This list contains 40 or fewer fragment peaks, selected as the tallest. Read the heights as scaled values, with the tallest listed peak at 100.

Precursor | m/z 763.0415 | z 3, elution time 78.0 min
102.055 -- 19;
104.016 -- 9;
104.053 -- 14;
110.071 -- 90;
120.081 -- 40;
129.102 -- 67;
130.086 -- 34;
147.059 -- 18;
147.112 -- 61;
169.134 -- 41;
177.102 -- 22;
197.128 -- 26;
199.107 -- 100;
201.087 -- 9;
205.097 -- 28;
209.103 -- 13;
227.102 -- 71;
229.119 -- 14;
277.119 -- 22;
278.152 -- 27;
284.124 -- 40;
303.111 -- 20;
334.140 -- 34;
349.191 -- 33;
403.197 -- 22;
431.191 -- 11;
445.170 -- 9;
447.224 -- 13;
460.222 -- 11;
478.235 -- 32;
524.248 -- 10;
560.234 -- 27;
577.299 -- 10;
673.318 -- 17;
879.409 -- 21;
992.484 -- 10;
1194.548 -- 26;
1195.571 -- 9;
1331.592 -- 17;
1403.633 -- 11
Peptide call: VPEGFEILAHSDIC[+71.0371]QVEAMK - 75% or something else - 25%
Neutral mass: 2286.103 Da
Ion assignments: {"immonium E": 102.055, "immonium M": 104.053, "immonium H": 110.071, "immonium F": 120.081, "y1-H2O": 129.102, "y1-NH3": 130.086, "y1": 147.112, "a2": 169.134, "internal GF-CO": 177.102, "b2": 197.128, "internal PE-CO": 199.107, "internal EA": 201.087, "internal GF": 205.097, "internal AH": 209.103, "internal PE": 227.102, "internal DI": 229.119, "internal FE": 277.119, "y2": 278.152, "internal PEG": 284.124, "internal C[+71.0371]Q": 303.111, "internal EGF": 334.140, "y3": 349.191, "internal PEGF": 431.191, "internal GFEI": 447.224, "y4-H2O": 460.222, "y4": 478.235, "internal PEGFE": 560.234, "y5": 577.299, "internal PEGFEI": 673.318, "y7": 879.409, "y8": 992.484, "y10": 1194.548, "y11": 1331.592}

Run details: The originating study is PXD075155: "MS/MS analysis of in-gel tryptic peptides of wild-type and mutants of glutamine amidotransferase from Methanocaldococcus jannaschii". In terms of species, the sample is from Methanocaldococcus jannaschii. The study asks which residues near Asn109 catalyse its conversion to a stable succinimide in Methanocaldococcus jannaschii glutamine amidotransferase (MjGATase). Wild-type and single and double point-mutant proteins were purified, digested in-gel with trypsin and analysed by LC-MS/MS. The goal was to measure the proportions of intact Asn109, succinimide and Asp/isoAsp forms. Recorded for this sample: material: purified recombinant glutamine amidotransferase, in-gel tryptic peptides; genotype: D110N substitution. Digestion protease: trypsin. For these measurements the instrument was Q Exactive HF.